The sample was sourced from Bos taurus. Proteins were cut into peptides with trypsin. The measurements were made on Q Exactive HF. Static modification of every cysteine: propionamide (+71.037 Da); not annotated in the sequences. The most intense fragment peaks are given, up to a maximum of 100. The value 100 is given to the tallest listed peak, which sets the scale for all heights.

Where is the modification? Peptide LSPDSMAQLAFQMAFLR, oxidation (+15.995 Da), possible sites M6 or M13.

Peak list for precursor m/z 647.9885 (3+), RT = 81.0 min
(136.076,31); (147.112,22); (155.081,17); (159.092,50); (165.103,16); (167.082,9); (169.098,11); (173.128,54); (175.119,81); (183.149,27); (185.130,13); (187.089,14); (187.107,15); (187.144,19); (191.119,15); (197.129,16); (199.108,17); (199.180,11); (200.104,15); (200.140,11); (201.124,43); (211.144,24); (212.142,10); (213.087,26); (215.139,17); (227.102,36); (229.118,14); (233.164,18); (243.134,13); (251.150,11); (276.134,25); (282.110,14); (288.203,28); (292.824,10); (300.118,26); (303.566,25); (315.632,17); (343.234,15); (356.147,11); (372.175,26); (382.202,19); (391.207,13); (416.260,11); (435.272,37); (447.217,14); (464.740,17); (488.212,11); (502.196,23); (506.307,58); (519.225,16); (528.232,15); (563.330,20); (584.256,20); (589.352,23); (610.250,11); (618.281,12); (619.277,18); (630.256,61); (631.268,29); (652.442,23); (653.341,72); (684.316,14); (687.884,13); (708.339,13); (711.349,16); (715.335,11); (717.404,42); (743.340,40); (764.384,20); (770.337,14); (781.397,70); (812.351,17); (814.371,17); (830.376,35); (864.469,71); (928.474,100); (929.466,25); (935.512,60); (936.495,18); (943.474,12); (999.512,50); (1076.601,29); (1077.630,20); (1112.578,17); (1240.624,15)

y(5) at 653.341, y(6) at 781.397 and y(7) at 928.474: consistent with M13, not with M6. The site is M13, that is, LSPDSMAQLAFQM(ox)AFLR.

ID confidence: confident
Annotation: 173.128 [a(2)], 175.119 [y(1)], 201.124 [b(2)], 282.110 [SPD-18 internal], 288.203 [y(2)], 300.118 [SPD internal], 391.207 [y(6)(2+)], 435.272 [y(3)], 464.740 [y(7)(2+)], 502.196 [PDSMA internal], 506.307 [y(4)], 630.256 [PDSMAQ internal], 631.268 [b(6)], 653.341 [y(5)], 717.404 [y(6)-64], 764.384 [y(6)-17], 781.397 [y(6)], 812.351 [b(8)-18], 814.371 [y(14)-17(2+)], 830.376 [b(8)], 864.469 [y(7)-64], 928.474 [y(7)], 935.512 [y(8)-64], 999.512 [y(8)], 1112.578 [y(9)]